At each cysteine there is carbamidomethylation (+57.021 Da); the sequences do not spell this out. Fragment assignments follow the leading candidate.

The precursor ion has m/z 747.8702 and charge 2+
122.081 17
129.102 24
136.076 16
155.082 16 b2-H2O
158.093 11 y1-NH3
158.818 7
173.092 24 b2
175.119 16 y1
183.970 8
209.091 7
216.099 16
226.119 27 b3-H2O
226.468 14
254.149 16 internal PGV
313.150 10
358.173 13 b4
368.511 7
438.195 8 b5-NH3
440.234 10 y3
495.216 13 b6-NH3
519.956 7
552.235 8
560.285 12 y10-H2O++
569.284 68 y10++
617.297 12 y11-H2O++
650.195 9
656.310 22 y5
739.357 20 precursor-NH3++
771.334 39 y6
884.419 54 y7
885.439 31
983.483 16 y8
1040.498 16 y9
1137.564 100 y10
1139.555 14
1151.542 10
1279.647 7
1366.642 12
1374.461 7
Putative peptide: ATANPGVIDTDQHR
Assignment confidence: 99%
Mods: none
Chemical formula: C61H99N21O23
Share of listed intensity explained: 69%
Bonds covered: 9 of 13

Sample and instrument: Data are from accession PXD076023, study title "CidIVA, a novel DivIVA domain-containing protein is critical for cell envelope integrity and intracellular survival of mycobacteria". The enzyme used for digestion was trypsin. Peptides were fragmented with HCD and the spectra were recorded on orbitrap.